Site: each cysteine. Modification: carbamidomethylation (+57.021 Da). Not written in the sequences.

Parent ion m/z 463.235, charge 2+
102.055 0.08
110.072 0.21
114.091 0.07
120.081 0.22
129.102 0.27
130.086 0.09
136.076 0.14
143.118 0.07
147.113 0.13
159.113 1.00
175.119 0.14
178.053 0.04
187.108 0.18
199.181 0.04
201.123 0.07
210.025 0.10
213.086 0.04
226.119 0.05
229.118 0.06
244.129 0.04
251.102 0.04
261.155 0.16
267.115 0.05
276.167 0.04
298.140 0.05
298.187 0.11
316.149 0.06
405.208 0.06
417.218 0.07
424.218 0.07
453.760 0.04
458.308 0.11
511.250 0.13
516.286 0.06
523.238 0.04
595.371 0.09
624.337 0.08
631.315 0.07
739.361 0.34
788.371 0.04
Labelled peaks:
y1 147.113
y2 261.155
y3 424.218
y4 511.250
y5 624.337
y6 739.361
b2 187.108
y1-H2O 129.102
y1-NH3 130.086
y2-NH3 244.129
a2 159.113
internal LS 201.123
internal DL 229.118
internal SY 251.102
internal DLS-H2O 298.140
internal DLS 316.149
immonium Y 136.076
Ranking:
#1 SVDLSYNK (prob. 99%)
Modified residues: none
Explained intensity: 61%
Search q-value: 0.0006
From protein: Leucine-rich repeat transmembrane neuronal protein 1 (Lrrtm1, Q8K377)
Position in protein: 141-148
Measured neutral mass: 924.455 Da
Order taken from the database: S1-V2

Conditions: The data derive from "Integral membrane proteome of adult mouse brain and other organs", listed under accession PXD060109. In terms of species, the sample is from Mus musculus. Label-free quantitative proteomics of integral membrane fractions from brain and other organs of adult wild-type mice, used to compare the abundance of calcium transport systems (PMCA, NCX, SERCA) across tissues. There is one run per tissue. Sample conditions: genotype: wild type; material: forebrain; extract: integral membrane fraction (carbonate-extracted); time: adult. Proteins were subjected to digestion with trypsin.